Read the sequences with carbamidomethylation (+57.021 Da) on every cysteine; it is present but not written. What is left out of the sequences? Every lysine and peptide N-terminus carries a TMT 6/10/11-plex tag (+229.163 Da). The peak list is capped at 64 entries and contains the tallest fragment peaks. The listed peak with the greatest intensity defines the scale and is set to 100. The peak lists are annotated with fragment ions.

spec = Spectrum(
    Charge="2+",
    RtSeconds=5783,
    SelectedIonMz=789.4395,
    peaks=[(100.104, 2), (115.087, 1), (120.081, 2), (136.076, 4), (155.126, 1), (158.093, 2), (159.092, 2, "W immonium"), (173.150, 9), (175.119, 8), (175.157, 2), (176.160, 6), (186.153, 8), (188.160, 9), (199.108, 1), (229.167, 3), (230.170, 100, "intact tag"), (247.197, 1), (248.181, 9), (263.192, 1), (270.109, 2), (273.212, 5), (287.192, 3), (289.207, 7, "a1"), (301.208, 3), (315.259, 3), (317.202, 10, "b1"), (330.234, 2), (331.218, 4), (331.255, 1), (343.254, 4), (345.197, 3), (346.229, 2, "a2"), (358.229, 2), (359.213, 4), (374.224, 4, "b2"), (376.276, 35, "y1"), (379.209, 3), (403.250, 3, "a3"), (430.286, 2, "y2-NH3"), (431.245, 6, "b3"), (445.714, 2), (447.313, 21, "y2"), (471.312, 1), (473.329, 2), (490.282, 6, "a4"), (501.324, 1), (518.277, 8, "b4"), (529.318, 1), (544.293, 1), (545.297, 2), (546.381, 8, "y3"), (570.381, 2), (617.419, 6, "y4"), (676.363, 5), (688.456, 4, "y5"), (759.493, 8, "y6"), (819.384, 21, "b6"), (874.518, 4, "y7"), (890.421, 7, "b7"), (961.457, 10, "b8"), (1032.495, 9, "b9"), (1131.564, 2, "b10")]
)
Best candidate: SGGSWDAAAVAK (secure, 99%)
Chemical formula: C64[13C]8H114N16[15N]2O21; Calculated mass: 1576.8615 Da; Precursor mass error: +1.9 ppm; Backbone bonds with an ion: 11 of 11; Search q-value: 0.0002; From protein: Uncharacterized protein (EMIHUDRAFT_449516, R1FFP7); Species: Emiliania huxleyi; Observed mass: 1576.864 Da; Order taken from the database: none

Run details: This one is from Emiliania huxleyi. Digestion protease: trypsin. MS instrument: Q Exactive HF | fragmentation: HCD.